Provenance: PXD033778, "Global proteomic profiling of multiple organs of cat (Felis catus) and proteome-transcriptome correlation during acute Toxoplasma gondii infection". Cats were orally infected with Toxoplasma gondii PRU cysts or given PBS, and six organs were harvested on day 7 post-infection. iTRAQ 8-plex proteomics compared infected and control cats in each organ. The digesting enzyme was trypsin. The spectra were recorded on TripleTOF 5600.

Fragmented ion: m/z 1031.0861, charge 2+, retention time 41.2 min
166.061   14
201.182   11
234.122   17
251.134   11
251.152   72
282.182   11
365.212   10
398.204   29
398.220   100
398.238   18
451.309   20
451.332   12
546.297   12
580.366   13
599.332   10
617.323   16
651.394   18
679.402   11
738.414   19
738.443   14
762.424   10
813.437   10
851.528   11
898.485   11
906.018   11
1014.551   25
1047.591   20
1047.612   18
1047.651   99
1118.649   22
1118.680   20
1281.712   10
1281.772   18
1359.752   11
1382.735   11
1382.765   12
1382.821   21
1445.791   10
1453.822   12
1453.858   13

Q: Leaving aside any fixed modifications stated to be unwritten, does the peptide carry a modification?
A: Yes. What should be reported: an iTRAQ 8-plex tag on K16.

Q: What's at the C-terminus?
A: K, lysine.

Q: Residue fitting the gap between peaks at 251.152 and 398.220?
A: Here the gap is 147.068, a match for phenylalanine (F) with its residue mass of 147.068.

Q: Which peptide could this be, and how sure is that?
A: IHFPLATYAPVISAEK[iTRAQ8plex]
Reliability: 99%

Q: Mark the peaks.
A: b(3) (398.220), y(7) (1047.651), b(2) (251.152), b(9) (1014.551), y(8) (1118.680), y(3) (651.394), y(4) (738.443), y(2) (580.366), internal PLATY (546.297), y(10) (1382.765), y(11) (1453.822), internal PLA (282.182), b(6) (679.402), y(5) (851.528), y(14)++ (906.018), y(9) (1281.712), b(7)-H2O (762.424)

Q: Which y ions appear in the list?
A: y2, y3, y4, y5, y7, y8, y9, y10, y11 and y14.

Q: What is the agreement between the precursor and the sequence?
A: The mass error is -1.8 ppm, as the calculated m/z is 1031.0879.